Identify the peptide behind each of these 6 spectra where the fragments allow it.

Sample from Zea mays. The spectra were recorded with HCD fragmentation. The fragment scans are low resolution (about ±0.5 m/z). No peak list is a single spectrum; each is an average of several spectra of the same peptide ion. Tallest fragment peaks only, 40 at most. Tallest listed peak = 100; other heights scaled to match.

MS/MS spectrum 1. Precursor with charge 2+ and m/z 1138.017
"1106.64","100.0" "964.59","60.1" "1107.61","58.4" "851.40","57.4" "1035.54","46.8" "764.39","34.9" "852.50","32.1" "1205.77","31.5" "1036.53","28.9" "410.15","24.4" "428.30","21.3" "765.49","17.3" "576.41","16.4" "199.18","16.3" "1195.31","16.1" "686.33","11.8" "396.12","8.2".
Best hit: SSS[Phospho]AIGGSDDLVAALSGMNLSSR
Estimated confidence: unlikely, 35%
Not ruled out: SS[Phospho]SAIGGSDDLVAALSGMNLSSR, unlikely, 25%; S[Phospho]SSAIGGSDDLVAALSGMNLSSR, unlikely, 20%; SSSAIGGS[Phospho]DDLVAALSGMNLSSR, unlikely, 15%
The doubt is over which residue is modified.
Peak labels under the best match: 396.12 (b(4)-NH3), 428.30 (b(5)-H3PO4), 576.41 (y(5)), 764.39 (y(7)), 765.49 (y(7) M+1), 851.40 (y(8)), 852.50 (y(8) M+1), 964.59 (y(9)), 1035.54 (y(10)), 1036.53 (y(10) M+1), 1106.64 (y(11)), 1107.61 (y(11) M+1), 1205.77 (y(12))

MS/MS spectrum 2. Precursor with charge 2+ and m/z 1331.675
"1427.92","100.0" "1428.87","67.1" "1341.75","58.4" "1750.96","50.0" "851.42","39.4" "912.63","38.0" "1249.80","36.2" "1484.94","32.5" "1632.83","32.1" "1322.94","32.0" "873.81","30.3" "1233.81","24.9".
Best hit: VAELEQELHEYQYNMGLLLIEK
Estimated confidence: possible, 60%
Peak labels: 912.63 (b(8)), 1322.94 (parent-H2O^2), 1341.75 (b(11)), 1484.94 (y(12)), 1632.83 (b(13)), 1750.96 (y(14))

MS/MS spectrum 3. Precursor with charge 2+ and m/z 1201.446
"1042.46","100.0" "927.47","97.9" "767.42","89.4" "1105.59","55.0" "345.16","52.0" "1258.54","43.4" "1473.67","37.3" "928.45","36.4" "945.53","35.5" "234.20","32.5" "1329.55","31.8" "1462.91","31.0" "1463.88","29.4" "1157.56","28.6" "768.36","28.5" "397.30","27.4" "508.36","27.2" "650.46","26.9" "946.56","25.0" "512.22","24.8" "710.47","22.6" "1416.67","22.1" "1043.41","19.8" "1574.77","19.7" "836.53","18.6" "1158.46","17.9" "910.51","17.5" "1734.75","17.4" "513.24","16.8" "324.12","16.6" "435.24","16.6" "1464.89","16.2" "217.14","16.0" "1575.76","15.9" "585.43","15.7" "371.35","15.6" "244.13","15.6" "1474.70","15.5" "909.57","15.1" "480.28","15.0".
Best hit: TDQYC[Carbamidomethyl]C[Carbamidomethyl]TGSATDN[Deamidated]C[Carbamidomethyl]GPTDYSK
Estimated confidence: confident, 99%
Backbone bonds with an ion: 17 of 20
Peak labels: 217.14 (b(2)), 234.20 (y(2)), 345.16 (b(3)), 397.30 (y(3)), 480.28 (a(4)), 508.36 (b(4)), 512.22 (y(4)), 710.47 (y(6)), 767.42 (y(7)), 768.36 (y(7) M+1), 910.51 (y(8)-NH3), 927.47 (y(8)), 928.45 (y(8) M+1), 1042.46 (y(9)), 1043.41 (y(9) M+1), 1157.56 (y(10)), 1158.46 (y(10) M+1), 1258.54 (y(11)), 1329.55 (y(12)), 1416.67 (y(13)), 1473.67 (y(14)), 1474.70 (y(14) M+1), 1574.77 (y(15)), 1575.76 (y(15) M+1), 1734.75 (y(16))

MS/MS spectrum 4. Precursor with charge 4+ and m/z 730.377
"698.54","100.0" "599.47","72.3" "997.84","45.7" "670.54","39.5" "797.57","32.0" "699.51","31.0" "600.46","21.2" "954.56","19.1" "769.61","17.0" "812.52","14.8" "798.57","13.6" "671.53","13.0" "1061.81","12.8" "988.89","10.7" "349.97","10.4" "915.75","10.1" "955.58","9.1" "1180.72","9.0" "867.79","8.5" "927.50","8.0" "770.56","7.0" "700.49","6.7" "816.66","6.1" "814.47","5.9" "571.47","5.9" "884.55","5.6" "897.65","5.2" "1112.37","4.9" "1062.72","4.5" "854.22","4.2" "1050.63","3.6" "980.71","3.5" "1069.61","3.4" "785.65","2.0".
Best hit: RSAGVAGVVQFDTAQNHILAAGEDNHIK
Estimated confidence: probable, 90%
Backbone bonds with an ion: 7 of 27
Peak labels: 349.97 (b(8)^2), 571.47 (a(7)), 599.47 (b(7)), 600.46 (b(7) M+1), 670.54 (a(8)), 698.54 (b(8)), 699.51 (b(8) M+1), 769.61 (a(9)), 797.57 (b(9)), 798.57 (b(9) M+1), 812.52 (y(7)), 897.65 (a(10)), 954.56 (y(9)), 955.58 (y(9) M+1), 988.89 (y(18)-H2O^2 or y(18)-NH3^2), 997.84 (y(18)^2), 1050.63 (y(10)-NH3), 1061.81 (y(19)^2), 1180.72 (y(11))

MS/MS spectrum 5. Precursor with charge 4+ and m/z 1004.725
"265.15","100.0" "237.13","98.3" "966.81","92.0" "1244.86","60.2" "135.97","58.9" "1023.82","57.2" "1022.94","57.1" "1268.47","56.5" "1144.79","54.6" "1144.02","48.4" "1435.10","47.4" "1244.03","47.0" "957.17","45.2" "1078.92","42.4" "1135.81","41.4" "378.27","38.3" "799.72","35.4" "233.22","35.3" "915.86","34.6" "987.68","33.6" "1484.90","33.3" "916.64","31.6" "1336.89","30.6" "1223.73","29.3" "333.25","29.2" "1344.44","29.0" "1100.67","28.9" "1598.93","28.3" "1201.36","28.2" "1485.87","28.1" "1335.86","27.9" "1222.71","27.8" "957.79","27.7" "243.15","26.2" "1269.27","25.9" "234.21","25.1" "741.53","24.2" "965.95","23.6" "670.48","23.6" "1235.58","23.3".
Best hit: TYLFSYSSSYESLSLN[Deamidated]QLTTMFDLSEQ[Deamidated]HAHSIVSK
Estimated confidence: likely, 65%
Not ruled out: TYLFSYSSSYESLSLNQ[Deamidated]LTTMFDLSEQ[Deamidated]HAHSIVSK, unlikely, 30%
The doubt is over which residue is modified.
Peak labels under the best match: 135.97 (imm(Y)), 234.21 (y(2)), 237.13 (a(2)), 265.15 (b(2)), 333.25 (y(3)), 378.27 (b(3)), 670.48 (y(6)), 741.53 (y(7)), 957.79 (y(17)-H2O^2), 966.81 (y(17)^2), 1022.94 (y(18)^2), 1135.81 (y(30)^3 or y(20)-H2O^2), 1144.02 (b(20)^2), 1144.79 (y(20)^2), 1201.36 (y(21)^2), 1222.71 (b(32)-H2O^3), 1223.73 (y(11)), 1235.58 (y(22)-H2O^2), 1244.86 (y(22)^2), 1335.86 (y(24)-H2O^2), 1336.89 (y(12)), 1344.44 (y(24)^2), 1598.93 (y(14))

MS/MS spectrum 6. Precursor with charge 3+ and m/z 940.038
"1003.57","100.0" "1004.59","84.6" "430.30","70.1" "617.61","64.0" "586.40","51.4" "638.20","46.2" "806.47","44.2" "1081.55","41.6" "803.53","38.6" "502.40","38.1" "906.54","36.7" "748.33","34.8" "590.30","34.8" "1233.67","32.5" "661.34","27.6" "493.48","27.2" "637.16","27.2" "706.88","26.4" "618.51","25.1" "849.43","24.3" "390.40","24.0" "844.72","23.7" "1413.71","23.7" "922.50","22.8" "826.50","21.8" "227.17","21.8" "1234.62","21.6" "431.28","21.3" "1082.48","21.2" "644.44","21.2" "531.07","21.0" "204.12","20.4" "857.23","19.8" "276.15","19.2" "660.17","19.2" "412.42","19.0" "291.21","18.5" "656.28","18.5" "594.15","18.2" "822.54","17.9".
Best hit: SRLNDGYC[Carbamidomethyl]DC[Carbamidomethyl]GDGTDEPGTSAC[Carbamidomethyl]PEGK
Estimated confidence: probable, 90%
Backbone bonds with an ion: 12 of 25
Peak labels: 204.12 (y(2)), 227.17 (b(2)-NH3), 430.30 (y(4)), 431.28 (y(4) M+1), 502.40 (y(10)^2), 586.40 (b(5)), 590.30 (y(5)), 644.44 (y(6)-NH3), 661.34 (y(6)), 748.33 (y(7)), 806.47 (b(7)), 849.43 (y(8)), 906.54 (y(9)), 1003.57 (y(10)), 1081.55 (b(9)), 1082.48 (b(9) M+1), 1413.71 (b(12))